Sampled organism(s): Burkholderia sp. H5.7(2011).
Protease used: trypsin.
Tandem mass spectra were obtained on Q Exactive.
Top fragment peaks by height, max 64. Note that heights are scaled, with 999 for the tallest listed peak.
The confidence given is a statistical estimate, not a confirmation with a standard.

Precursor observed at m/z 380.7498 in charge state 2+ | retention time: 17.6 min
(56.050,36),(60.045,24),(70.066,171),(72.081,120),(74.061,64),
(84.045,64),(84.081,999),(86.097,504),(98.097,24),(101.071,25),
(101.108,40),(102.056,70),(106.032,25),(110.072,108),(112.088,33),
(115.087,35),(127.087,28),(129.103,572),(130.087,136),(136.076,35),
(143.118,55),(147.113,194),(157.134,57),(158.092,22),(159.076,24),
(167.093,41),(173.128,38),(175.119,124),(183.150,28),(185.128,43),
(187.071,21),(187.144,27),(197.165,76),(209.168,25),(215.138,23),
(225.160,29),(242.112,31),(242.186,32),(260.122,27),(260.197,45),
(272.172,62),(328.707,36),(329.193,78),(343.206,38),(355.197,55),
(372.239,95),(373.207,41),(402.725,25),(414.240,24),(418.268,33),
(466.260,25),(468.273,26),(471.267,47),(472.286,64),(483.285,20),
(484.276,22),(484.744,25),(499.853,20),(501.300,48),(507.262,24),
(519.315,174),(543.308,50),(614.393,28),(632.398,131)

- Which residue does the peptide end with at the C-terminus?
  The residue is lysine (K).

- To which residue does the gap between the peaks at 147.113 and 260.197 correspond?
  Gap 113.084: leucine or isoleucine (L/I), residue mass 113.084.

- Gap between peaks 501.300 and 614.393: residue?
  The observed gap, 113.093, agrees with the residue mass of leucine or isoleucine (L/I), 113.084.

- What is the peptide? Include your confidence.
  KLTGTIK
Estimated confidence: 98%

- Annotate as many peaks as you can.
  74.061: imm. T; 84.081: imm. K-NH3; 86.097: imm. L/I; 101.108: a1; 129.103: y1-H2O; 130.087: y1-NH3; 147.113: y1; 225.160: b2-NH3; 242.112: int TGT-H2O; 242.186: b2; 260.122: int TGT; 260.197: y2; 372.239: precursor-NH3²⁺; 373.207: int LTGT; 418.268: y4; 484.276: b5-NH3; 501.300: b5; 519.315: y5; 614.393: b6; 632.398: y6

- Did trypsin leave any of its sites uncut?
  After K1; 1 in total.

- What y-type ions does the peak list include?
  y1, y2, y4, y5 and y6.

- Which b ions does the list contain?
  b2, b5 and b6.

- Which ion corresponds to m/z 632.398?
  The peak at m/z 632.398 is the ion y6, which here means the last 6 residues (LTGTIK), charge 1+.